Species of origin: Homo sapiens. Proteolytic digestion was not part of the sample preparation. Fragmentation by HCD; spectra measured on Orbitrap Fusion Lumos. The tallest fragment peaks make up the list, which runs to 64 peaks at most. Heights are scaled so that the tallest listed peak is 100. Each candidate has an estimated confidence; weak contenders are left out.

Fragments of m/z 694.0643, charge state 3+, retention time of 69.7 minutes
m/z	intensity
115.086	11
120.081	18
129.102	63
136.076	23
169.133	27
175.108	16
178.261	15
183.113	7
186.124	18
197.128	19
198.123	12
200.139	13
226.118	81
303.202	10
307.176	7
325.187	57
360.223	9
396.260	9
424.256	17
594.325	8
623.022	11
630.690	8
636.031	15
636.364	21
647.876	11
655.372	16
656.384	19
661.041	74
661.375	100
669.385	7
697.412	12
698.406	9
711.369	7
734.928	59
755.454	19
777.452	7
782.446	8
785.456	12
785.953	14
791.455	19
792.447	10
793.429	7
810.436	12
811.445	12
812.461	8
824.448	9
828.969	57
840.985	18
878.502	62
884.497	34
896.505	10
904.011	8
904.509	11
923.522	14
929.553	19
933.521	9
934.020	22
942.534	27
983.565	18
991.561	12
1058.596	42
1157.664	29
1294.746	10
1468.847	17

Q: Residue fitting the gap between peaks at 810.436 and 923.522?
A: The difference is 113.086, which corresponds to leucine or isoleucine (L/I), residue mass 113.084.

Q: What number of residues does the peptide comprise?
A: Length: 20 residues.

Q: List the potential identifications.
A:
1. VPQVSTPTLVEVSRNLGKVG: 99%

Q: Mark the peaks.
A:
175.11 → y2
303.20 → y3
360.22 → y4
929.55 → y9
1058.60 → y10
1157.66 → y11
1468.85 → y14
734.93 → y14 2+
785.46 → y15 2+
828.97 → y16 2+
878.50 → y17 2+
942.53 → y18 2+
661.04 → y19 3+
197.13 → b2
325.19 → b3
424.26 → b4
810.44 → b8
923.52 → b9
933.52 → y18-H2O 2+
934.02 → y18-NH3 2+
307.18 → b3-H2O
594.33 → b6-H2O
169.13 → a2
396.26 → a4
782.45 → a8
186.12 → int GK
198.12 → int PQ-CO
226.12 → int PQ
661.38 → y19 3+ 13C
785.95 → y15 2+ 13C
811.45 → b8 13C